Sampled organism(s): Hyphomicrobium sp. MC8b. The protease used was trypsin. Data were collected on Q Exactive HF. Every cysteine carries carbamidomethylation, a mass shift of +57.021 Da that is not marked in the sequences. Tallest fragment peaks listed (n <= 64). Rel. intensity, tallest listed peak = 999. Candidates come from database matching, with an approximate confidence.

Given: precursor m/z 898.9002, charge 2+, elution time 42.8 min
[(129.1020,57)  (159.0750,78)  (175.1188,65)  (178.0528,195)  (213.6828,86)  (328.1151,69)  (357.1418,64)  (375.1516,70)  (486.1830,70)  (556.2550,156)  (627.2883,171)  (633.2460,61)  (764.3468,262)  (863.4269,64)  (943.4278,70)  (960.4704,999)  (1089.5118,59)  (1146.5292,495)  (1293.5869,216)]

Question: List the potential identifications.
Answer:
* TGTDEFGEPVHASMYR | 0.99

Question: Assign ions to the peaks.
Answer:
  175.1188 y1
  556.2550 y4
  627.2883 y5
  764.3468 y6
  863.4269 y7
  960.4704 y8
  1089.5118 y9
  1146.5292 y10
  1293.5869 y11
  159.0750 b2
  375.1516 b4
  943.4278 y8-NH3
  357.1418 b4-H2O
  486.1830 b5-H2O
  633.2460 b6-H2O